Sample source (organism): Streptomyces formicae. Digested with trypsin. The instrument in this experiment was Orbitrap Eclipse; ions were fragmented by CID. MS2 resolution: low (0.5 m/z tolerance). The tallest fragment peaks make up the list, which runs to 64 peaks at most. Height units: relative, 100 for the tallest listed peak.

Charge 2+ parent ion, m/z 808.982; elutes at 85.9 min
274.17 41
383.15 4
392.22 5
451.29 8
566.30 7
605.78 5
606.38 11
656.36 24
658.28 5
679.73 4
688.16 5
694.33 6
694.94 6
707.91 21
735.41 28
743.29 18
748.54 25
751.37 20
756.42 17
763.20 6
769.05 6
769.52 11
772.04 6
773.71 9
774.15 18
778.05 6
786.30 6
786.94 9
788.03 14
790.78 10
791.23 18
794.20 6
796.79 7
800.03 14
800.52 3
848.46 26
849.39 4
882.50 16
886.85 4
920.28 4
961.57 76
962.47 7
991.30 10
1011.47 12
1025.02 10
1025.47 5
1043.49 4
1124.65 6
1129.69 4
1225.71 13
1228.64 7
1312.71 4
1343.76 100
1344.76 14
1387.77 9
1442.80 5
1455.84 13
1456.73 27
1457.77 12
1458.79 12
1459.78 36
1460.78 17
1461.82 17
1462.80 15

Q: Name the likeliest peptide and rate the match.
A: {"[TMTpro]-STLELLPAVDVR": "very strong"}

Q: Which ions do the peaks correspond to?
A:
m/z 274.17: y2
m/z 656.36: y6
m/z 769.52: y7
m/z 882.50: y8
m/z 1011.47: y9
m/z 1124.65: y10
m/z 1225.71: y11
m/z 392.22: b1
m/z 606.38: b3
m/z 735.41: b4
m/z 848.46: b5
m/z 961.57: b6
m/z 1129.69: b8
m/z 1228.64: b9
m/z 1343.76: b10
m/z 1442.80: b11
m/z 751.37: y7-H2O
m/z 800.03: precursor-H2O++
m/z 849.39: b5 isotope
m/z 962.47: b6 isotope
m/z 1344.76: b10 isotope